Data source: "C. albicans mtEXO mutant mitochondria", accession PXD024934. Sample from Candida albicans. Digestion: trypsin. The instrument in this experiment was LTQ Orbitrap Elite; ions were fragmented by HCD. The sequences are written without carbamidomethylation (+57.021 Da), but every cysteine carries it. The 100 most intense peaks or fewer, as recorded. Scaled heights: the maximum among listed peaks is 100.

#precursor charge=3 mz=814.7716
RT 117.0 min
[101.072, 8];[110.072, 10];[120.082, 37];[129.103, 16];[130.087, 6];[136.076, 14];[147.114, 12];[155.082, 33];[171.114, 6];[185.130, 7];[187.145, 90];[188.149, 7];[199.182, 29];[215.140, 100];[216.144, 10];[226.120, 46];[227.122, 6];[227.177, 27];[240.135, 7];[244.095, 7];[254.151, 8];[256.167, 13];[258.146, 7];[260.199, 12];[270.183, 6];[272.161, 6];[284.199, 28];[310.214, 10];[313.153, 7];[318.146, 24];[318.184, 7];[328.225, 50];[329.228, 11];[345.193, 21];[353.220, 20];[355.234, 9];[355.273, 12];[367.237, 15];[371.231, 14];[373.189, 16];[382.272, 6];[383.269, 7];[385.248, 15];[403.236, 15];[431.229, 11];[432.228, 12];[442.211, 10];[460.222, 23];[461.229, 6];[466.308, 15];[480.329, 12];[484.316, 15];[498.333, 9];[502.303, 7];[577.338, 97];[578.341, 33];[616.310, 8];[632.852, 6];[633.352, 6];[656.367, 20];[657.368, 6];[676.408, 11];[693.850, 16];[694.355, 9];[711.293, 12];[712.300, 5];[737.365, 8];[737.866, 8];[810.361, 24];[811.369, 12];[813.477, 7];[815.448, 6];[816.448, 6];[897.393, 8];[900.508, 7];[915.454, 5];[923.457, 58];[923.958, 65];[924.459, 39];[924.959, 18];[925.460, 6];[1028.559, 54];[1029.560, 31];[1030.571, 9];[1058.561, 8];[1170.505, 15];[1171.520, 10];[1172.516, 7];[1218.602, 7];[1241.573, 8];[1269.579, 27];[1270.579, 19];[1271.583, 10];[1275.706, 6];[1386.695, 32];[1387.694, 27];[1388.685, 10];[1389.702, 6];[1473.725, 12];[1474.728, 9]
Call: TILIGVPGAFSPACSASHVPGYIK
Confidence: 99%
Modified residues: only the fixed ones
Formula: C112H176N28O31S
Precursor mass error: +6.2 ppm
Share of listed intensity explained: 66%
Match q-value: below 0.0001
Organism: Candida albicans
Measured neutral mass: 2441.293 Da
Assignments: 147.11 = y1, 260.20 = y2, 577.34 = y5, 676.41 = y6, 900.51 = y8, 1058.56 = y10, 1218.60 = y11, 1386.70 = y13, 693.85 = y13++, 1473.73 = y14, 737.37 = y14++, 923.46 = y18++, 215.14 = b2, 328.23 = b3, 498.33 = b5, 129.10 = y1-H2O, 130.09 = y1-NH3, 310.21 = b3-H2O, 187.15 = a2, 155.08 = int PG, 171.11 = int IG, 199.18 = int IL-CO, 226.12 = int PGA, 227.18 = int IL, 254.15 = int GVP, 270.18 = int IGV, 284.20 = int LIG, 318.15 = int PGY, 367.24 = int IGVP, 373.19 = int PGAF, 383.27 = int LIGV, 431.23 = int PGYI, 460.22 = int PGAFS, 110.07 = imm(H), 120.08 = imm(F), 136.08 = imm(Y), 188.15 = a2 isotope, 216.14 = b2 isotope, 227.12 = int PGA isotope, 329.23 = b3 isotope, 461.23 = int PGAFS isotope, 578.34 = y5 isotope, 694.36 = y13++ isotope, 737.87 = y14++ isotope, 923.96 = y18++ isotope, 924.46 = y18++ 2nd isotope, 924.96 = y18++ 3rd isotope, 1387.69 = y13 isotope, 1474.73 = y14 isotope
Probably mixed in: ALAVFVPPPSLQAYR, charge 2, m/z 814.97; its peaks: 185.13 = b2, 256.17 = b3, 355.23 = b4, 502.30 = b5, 1028.56 = y9